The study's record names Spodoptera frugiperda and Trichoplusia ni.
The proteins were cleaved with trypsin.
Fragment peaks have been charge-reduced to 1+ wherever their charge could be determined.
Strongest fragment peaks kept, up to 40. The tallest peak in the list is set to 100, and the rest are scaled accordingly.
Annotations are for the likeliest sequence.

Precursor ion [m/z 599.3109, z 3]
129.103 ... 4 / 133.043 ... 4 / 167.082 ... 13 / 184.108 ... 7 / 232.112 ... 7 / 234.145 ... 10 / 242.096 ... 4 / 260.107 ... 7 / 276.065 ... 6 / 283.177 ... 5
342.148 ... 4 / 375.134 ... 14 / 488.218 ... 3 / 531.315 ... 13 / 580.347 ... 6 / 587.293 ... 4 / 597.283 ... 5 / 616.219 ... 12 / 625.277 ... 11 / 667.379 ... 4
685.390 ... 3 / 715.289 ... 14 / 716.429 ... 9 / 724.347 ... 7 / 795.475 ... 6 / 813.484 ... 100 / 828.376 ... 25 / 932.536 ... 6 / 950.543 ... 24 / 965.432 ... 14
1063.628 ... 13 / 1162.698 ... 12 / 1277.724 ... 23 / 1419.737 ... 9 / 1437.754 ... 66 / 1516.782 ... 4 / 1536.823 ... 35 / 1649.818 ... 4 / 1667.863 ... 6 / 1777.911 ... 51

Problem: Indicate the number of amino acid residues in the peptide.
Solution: Residues: 16.

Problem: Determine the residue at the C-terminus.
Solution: K, that is, lysine.

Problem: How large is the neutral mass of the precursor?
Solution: Mass (neutral) 1794.911 Da, computed as (m/z − 1.00728) × 3.

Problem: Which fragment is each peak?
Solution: {"234.145": "y2 +SK", "531.315": "y5 +PTV", "716.429": "y7 +GK", "813.484": "y8 +P", "950.543": "y9 +H", "1063.628": "y10 +L", "1162.698": "y11 +V", "1277.724": "y12 +D", "1437.754": "y13 +C[Carbamidomethyl]", "1536.823": "y14 +V", "1667.863": "y15 +M", "260.107": "b2 +QM", "1649.818": "b15", "129.103": "y1-H2O", "795.475": "y8-H2O", "932.536": "y9-H2O", "1419.737": "y13-H2O", "242.096": "b2-H2O", "342.148": "b3-NH3", "616.219": "b5-H2O", "715.289": "b6-H2O", "828.376": "b7-H2O", "965.432": "b8-H2O", "232.112": "a2", "276.065": "int(C[Carbamidomethyl]D)", "283.177": "int(PGK)", "375.134": "int(VC[Carbamidomethyl]D)", "488.218": "int(C[Carbamidomethyl]DVL)", "580.347": "int(PGKPTV)", "133.043": "imm. C(cam)"}

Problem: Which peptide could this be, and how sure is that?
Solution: QMVC[Carbamidomethyl]DVLHPGKPTVSK
Chance of being right: 99%

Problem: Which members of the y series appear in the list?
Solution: y2, y5, y7, y8, y9, y10, y11, y12, y13, y14 and y15.

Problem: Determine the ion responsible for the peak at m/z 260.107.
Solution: Ion b2 is the peak at m/z 260.107: the first 2 residues (QM), charge 1+.

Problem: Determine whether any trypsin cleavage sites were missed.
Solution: No site was missed.

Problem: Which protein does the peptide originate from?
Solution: Small ribosomal subunit protein eS24 (RpS24, Q962Q6, Spodoptera frugiperda), residues 23 to 38.